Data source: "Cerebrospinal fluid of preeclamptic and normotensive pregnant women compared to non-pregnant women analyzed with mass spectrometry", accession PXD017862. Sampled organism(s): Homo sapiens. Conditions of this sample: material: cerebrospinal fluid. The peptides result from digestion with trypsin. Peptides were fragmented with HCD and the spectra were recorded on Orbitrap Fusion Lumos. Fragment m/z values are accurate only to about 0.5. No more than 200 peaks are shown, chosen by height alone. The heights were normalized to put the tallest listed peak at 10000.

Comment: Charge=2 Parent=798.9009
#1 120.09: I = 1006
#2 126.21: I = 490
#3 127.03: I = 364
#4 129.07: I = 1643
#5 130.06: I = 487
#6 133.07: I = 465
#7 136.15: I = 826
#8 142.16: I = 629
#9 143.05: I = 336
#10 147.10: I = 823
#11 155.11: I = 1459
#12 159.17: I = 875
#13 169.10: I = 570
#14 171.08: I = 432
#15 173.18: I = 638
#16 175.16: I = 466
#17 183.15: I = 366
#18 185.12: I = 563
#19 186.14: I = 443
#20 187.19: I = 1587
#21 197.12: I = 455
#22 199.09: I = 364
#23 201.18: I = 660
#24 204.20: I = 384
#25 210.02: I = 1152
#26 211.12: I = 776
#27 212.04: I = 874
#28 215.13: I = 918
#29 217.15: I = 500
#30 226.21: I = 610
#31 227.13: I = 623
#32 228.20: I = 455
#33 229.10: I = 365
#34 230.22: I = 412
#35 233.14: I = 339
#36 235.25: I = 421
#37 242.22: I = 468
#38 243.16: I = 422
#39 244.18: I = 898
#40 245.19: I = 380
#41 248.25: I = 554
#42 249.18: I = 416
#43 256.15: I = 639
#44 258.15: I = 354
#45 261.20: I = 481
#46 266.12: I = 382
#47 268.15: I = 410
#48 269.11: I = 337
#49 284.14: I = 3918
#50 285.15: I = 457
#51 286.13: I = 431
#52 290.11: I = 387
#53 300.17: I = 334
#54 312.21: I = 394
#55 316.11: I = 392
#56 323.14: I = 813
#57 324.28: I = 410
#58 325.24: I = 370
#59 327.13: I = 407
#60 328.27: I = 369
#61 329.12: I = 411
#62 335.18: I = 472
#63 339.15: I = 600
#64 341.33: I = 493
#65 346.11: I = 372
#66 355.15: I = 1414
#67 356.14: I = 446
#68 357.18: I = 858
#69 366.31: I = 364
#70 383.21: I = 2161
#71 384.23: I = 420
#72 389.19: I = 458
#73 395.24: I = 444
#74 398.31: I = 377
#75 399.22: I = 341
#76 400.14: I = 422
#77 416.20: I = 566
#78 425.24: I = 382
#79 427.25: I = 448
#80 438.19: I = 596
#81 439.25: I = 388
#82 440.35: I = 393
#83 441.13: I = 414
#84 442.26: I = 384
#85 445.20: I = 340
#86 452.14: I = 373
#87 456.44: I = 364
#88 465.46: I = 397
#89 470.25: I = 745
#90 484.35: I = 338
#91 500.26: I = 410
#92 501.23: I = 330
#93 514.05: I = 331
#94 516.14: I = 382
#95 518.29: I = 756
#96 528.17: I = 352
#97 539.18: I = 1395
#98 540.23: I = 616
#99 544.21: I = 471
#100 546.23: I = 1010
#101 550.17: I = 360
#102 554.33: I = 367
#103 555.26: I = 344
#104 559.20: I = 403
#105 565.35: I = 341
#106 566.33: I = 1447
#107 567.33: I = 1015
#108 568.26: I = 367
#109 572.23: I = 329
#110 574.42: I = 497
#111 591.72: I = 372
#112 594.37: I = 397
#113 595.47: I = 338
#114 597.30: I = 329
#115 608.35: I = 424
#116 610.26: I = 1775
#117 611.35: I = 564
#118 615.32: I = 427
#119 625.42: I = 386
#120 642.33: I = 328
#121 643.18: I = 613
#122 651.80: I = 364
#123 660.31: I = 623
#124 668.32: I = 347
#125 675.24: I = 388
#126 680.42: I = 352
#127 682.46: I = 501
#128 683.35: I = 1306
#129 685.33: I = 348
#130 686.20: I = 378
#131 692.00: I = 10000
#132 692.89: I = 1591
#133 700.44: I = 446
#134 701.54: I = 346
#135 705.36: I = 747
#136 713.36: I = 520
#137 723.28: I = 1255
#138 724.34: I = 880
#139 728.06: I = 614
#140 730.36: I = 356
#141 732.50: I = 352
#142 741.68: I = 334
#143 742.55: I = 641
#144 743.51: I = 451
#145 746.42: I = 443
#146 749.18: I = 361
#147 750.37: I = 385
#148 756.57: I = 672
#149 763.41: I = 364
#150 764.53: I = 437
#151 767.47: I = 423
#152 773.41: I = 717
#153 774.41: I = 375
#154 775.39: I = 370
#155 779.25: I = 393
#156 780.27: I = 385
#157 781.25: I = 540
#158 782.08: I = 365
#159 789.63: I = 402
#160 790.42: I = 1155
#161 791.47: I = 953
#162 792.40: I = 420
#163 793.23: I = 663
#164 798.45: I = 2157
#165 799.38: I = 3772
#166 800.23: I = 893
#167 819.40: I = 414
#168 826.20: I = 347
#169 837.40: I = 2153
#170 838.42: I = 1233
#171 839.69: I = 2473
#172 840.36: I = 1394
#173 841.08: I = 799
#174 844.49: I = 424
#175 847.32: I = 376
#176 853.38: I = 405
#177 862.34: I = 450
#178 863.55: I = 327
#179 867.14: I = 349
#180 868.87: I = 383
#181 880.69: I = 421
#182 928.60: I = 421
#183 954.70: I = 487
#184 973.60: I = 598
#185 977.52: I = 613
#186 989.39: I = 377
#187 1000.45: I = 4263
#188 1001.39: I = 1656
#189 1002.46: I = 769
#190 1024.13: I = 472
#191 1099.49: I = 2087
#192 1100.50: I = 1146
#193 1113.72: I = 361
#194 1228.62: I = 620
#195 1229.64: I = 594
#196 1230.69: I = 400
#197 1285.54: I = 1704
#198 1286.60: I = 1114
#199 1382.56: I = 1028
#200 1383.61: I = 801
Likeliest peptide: LTPGEVYNLATCSTK
ID confidence: 99%
Modifications: none | Calculated monoisotopic mass: 1595.7865 Da | Explained intensity: 33% | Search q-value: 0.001 | Protein match: Neuronal pentraxin-1 (NPTX1, Q15818) | Location: 386-400 | Organism: Homo sapiens | Observed mass: 1595.787 Da | Stretches of unproven order: L1-T2, S13-T14
Peak labels: y1 +K (147.10) | y3 +ST (335.18) | y4 +C (438.19) | y5 +T (539.18) | y6 +A (610.26) | y7 +L (723.28) | y8 +N (837.40) | y9 +Y (1000.45) | y10 +V (1099.49) | y11 +E (1228.62) | y12 +G (1285.54) | y13 +P (1382.56) | y13^2 (692.00) | b2 +LT (215.13) | b3 +P (312.21) | b6 +GEV (597.30) | y1-H2O (129.07) | y7-H2O (705.36) | y8-H2O (819.40) | b2-H2O (197.12) | a2 (187.19) | a3 (284.14) | a5 (470.25) | immonium Y (136.15) | y5 isotope (540.23) | y6 isotope (611.35) | y8 isotope (838.42) | y9 isotope (1001.39) | y10 isotope (1100.50) | y11 isotope (1229.64) | y12 isotope (1286.60) | y13 isotope (1383.61)